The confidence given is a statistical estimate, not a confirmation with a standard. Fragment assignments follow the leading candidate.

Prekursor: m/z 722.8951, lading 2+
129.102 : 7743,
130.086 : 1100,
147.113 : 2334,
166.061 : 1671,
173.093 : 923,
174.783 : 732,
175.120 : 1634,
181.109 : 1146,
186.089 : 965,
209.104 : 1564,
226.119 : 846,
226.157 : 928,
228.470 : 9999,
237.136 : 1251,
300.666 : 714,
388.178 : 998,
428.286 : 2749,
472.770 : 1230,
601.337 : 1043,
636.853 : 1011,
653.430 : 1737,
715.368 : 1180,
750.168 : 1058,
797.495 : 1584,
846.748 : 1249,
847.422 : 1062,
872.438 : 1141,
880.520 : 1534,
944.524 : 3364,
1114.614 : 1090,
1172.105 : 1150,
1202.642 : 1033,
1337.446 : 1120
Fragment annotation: 147.113 (y1), 428.286 (y4), 653.430 (y6), 797.495 (y8), 944.524 (y9), 472.770 (y9++), 1114.614 (y11), 601.337 (y12++), 636.853 (y13++), 173.093 (b2), 388.178 (b5), 129.102 (y1-H2O), 130.086 (y1-NH3), 880.520 (y9-CH4SO), 226.119 (b3-H2O)
Best match: ATASGIM[Oxidation]GSPKPAIK, probability 99%
Mods: oxidation on M7
Elemental formula: C62H109N17O20S
Calculated mass: 1443.7756 Da
Intensity explained: 50%
Bonds covered: 9 of 14
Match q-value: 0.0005
From protein: Protein MCM10 homolog (MCM10, Q7L590)
Position in protein: 540-554
Species: Homo sapiens
Order not shown by the fragments: A1-T2, G8-S9, P10-K11, P12-I14

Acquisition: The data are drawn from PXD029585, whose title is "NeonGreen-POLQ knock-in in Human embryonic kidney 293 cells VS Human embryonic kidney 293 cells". Derived from Homo sapiens. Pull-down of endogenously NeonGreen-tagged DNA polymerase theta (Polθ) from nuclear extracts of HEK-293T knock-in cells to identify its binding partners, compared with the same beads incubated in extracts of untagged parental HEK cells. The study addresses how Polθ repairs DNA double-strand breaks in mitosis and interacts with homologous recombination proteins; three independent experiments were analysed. Experimental condition: strain: HEK-293T; material: nuclear extract; extract: mNeonGreen-Trap immunoprecipitation. The protease used was trypsin. Acquisition details: instrument Orbitrap Exploris 480, fragmentation HCD.